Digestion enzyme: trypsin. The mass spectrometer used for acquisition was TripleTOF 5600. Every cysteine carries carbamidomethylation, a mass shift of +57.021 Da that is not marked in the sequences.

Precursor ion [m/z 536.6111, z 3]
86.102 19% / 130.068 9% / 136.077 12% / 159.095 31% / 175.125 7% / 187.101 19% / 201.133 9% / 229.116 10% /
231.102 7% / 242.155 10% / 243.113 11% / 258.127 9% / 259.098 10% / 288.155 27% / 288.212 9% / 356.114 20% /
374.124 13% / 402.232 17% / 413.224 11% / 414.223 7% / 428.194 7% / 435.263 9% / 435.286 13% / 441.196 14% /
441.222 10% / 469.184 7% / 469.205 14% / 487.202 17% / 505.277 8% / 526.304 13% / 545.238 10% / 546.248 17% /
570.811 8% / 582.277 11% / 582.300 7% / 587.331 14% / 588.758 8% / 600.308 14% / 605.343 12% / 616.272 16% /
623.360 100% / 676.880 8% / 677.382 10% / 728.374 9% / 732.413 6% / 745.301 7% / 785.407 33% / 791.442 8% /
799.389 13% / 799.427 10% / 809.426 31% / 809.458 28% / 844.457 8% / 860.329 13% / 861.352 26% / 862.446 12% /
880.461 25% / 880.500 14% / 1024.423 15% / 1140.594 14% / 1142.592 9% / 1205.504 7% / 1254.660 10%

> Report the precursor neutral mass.
1606.811 Da, from (m/z − 1.00728) × 3.

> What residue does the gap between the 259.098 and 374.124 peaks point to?
Spacing 115.026 -> aspartate (D), residue mass 115.027.

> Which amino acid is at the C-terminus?
R, that is, arginine.

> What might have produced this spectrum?
EEDLLQAWSTFIR, probability 99%

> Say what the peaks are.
{"a2": 231.102, "b2": 259.098, "b3-H2O": 356.114, "b3": 374.124, "y3": 435.263, "b4-H2O": 469.184, "b4": 487.202, "b5-H2O": 582.277, "y5-H2O": 605.343, "y5": 623.360, "b7": 799.389, "y6": 809.426, "y7-H2O": 862.446, "y7": 880.461}

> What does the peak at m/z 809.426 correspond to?
The ion y6 accounts for m/z 809.426: the last 6 residues (WSTFIR), charge 1+.

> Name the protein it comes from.
DNA polymerase delta catalytic subunit (POLD1, P28340), residues 374 to 386.

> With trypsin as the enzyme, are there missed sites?
There are none.